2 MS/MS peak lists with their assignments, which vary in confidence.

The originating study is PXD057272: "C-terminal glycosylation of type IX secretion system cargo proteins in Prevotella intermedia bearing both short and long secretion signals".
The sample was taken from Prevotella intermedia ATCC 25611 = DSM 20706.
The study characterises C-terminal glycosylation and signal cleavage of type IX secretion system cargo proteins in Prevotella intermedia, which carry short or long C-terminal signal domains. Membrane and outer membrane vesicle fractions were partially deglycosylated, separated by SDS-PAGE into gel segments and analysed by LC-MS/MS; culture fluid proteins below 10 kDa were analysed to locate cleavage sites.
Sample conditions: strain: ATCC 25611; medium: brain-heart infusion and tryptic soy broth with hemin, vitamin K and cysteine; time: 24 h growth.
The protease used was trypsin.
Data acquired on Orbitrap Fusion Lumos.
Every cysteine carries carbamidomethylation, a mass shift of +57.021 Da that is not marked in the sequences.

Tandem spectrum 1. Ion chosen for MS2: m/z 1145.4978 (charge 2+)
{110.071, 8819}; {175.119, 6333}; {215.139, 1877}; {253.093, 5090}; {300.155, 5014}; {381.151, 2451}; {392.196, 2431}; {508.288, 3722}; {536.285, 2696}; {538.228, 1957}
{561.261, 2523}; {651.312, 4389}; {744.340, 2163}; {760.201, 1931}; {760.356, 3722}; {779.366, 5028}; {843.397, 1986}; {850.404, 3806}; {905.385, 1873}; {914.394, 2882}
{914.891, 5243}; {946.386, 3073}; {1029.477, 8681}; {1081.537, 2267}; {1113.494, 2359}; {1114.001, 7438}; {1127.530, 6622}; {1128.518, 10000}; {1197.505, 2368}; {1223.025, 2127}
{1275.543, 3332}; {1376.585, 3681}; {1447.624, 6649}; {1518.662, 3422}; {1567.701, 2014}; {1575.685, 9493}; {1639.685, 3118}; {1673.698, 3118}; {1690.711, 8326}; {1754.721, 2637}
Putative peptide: IGEVHDGAATMDWM[Oxidation]AQEQER
P(correct): 80%
Other candidates: IGEVHDGAATM[Oxidation]DWMAQEQER, probability 15%
Source protein: Elongation factor G (fusA, A0A0S3UJJ2)
Labelled peaks for the first candidate:
- y1, 175.119
- y4, 561.261
- y6, 760.356
- y14, 1639.685
- y15, 1754.721
- y16²⁺, 946.386
- b3, 300.155
- b5, 536.285
- b6, 651.312
- b8, 779.366
- b9, 850.404
- b12, 1197.505
- y7-CH4SO, 843.397
- y8-CH4SO, 1029.477
- y10-CH4SO, 1275.543
- y11-CH4SO, 1376.585
- y12-CH4SO, 1447.624
- y13-CH4SO, 1518.662
- y14-CH4SO, 1575.685
- y15-CH4SO, 1690.711
- y16-CH4SO²⁺, 914.394
- a5, 508.288
- parent-CH4SO²⁺, 1113.494
- int. HDGA, 381.151
- immonium H, 110.071
- y16-CH4SO²⁺ isotope, 914.891

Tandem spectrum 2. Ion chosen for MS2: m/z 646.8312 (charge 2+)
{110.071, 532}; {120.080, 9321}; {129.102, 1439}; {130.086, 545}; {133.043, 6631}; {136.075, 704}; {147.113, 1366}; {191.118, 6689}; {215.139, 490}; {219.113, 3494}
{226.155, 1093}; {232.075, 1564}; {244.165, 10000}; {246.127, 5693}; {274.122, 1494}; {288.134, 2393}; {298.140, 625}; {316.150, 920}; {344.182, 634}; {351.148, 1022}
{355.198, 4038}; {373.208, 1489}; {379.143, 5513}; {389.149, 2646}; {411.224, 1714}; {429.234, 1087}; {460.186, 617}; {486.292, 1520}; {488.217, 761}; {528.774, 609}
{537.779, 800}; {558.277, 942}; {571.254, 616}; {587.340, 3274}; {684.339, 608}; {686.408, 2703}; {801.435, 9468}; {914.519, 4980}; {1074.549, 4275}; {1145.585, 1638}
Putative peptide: FACIDVTIEPK
P(correct): 99%
Source protein: Elongation factor G (fusA, A0A0S3UJJ2)
Labelled peaks:
- y1, 147.113
- y2, 244.165
- y3, 373.208
- y4, 486.292
- y5, 587.340
- y6, 686.408
- y7, 801.435
- y8, 914.519
- y9, 1074.549
- y9²⁺, 537.779
- y10, 1145.585
- b2, 219.113
- b3, 379.143
- y1-H2O, 129.102
- y1-NH3, 130.086
- y2-H2O, 226.155
- y3-H2O, 355.198
- y9-H2O²⁺, 528.774
- a2, 191.118
- a3, 351.148
- int. TI, 215.139
- int. AC, 232.075
- int. CI-CO, 246.127
- int. CI, 274.122
- int. DVT-H2O, 298.140
- int. DVT, 316.150
- int. TIE, 344.182
- int. CID, 389.149
- int. IDVT, 429.234
- int. ACID, 460.186
- int. CIDV, 488.217
- immonium F, 120.080
- immonium C(cam), 133.043